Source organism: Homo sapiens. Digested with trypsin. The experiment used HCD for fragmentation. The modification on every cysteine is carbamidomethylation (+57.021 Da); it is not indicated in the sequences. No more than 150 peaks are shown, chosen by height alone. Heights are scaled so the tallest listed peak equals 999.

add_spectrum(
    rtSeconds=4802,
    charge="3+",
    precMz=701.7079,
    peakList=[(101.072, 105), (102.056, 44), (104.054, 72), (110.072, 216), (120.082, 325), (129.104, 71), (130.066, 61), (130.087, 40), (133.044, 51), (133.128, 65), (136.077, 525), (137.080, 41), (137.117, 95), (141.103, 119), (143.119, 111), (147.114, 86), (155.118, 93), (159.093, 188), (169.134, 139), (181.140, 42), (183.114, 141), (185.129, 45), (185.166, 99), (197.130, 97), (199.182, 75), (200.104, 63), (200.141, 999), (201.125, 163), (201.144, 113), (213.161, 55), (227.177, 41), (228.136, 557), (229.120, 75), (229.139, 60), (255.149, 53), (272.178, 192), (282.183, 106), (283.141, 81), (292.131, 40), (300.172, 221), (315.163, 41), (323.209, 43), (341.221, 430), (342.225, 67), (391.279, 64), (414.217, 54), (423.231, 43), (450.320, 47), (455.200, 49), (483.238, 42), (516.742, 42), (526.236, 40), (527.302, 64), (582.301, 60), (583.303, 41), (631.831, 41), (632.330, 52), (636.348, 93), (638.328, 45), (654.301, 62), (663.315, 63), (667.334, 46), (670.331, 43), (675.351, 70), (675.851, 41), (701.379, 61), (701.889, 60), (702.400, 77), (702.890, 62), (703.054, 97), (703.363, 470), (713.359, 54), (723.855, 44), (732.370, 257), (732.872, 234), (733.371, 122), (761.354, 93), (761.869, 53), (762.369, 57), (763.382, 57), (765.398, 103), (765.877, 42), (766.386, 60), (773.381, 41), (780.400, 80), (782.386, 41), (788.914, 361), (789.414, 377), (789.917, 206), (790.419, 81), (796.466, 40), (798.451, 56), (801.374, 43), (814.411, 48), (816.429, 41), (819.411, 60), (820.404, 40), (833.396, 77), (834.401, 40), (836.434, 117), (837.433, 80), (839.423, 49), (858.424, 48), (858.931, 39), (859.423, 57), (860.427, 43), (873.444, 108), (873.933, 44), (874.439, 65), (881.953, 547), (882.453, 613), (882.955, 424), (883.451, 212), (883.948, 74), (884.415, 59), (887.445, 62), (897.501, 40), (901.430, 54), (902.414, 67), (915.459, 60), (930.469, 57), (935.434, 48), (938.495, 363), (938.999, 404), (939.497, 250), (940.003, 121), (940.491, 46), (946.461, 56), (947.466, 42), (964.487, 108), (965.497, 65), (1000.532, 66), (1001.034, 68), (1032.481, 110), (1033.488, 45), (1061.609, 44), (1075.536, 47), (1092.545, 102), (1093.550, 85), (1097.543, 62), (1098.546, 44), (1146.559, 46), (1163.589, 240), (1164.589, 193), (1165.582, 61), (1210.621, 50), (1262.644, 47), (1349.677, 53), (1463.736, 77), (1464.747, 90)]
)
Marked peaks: y(1) +K 147.114; y(3) +FE 423.231; y(5) +GR 636.348; y(6) +E 765.398; y(7) +A 836.434; y(8) +Q 964.487; y(9) +Q 1092.545; y(10) +A 1163.589; y(10)²⁺ 582.301; y(11) +V 1262.644; y(11)²⁺ 631.831; y(12) +S 1349.677; y(12)²⁺ 675.351; y(13) +N 1463.736; y(13)²⁺ 732.370; y(14)²⁺ +I 788.914; y(15)²⁺ +W 881.953; y(16)²⁺ +L 938.495; b(2) +NL 228.136; b(3) +L 341.221; b(4) +W 527.302; y(1)-H2O 129.104; y(1)-NH3 130.087; y(7)-NH3 819.411; y(9)-NH3 1075.536; y(10)-NH3 1146.559; y(13)-NH3²⁺ 723.855; y(14)-NH3²⁺ 780.400; y(15)-NH3²⁺ 873.444; b(3)-H2O 323.209; a(2) 200.141; internal LL-CO 199.182; internal AQ 200.104; internal LL 227.177; internal LW-CO 272.178; internal LW 300.172; internal WIN 414.217; Imm-Q 101.072; Imm-E 102.056; Imm-F 120.082; Imm-W 159.093; a(2) iso1 201.144; b(2) iso1 229.139; b(3) iso1 342.225; y(11)²⁺ iso1 632.330; y(12)²⁺ iso1 675.851; y(13)²⁺ iso1 732.872; y(13)²⁺ iso2 733.371; y(14)²⁺ iso1 789.414; y(14)²⁺ iso2 789.917; y(14)²⁺ iso3 790.419; y(7) iso1 837.433; y(15)²⁺ iso1 882.453; y(15)²⁺ iso2 882.955; y(15)²⁺ iso3 883.451; y(16)²⁺ iso1 938.999; y(16)²⁺ iso2 939.497; y(16)²⁺ iso3 940.003; y(8) iso1 965.497; y(9) iso1 1093.550; y(10) iso1 1164.589; y(13) iso1 1464.747
Shortlist: {"NLLWINSVAQQAEGRFEK": "99%"}
Share of listed intensity explained: 62% | Observed mass: 2102.102 Da